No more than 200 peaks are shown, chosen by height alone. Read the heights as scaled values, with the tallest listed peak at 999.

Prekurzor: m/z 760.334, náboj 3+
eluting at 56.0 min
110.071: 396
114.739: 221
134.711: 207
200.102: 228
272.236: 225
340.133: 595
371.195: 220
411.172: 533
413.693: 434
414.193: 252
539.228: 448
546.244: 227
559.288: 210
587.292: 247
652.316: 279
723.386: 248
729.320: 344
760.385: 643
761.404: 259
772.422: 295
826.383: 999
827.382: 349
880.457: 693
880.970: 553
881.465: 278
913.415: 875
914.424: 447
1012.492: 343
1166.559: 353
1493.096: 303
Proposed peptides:
- C[Pyro-carbamidomethyl]PVAQLEQDDQVSPSSTFC[Carbamidomethyl]K (prob. 40%)
- something unlisted (prob. 60%)
Assignments: 200.102: internal AQ, 340.133: b3, 371.195: internal QLE, 411.172: b4, 413.693: y7++, 414.193: y7++ isotope, 539.228: b5, 652.316: b6, 729.320: y6, 826.383: y7, 827.382: y7 isotope, 913.415: y8, 914.424: y8 isotope, 1012.492: y9

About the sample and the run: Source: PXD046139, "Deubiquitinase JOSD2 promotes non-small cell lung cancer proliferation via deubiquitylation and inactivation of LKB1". The sample material stems from Homo sapiens. The digesting enzyme was trypsin. Acquisition details: instrument Q Exactive Plus, fragmentation HCD.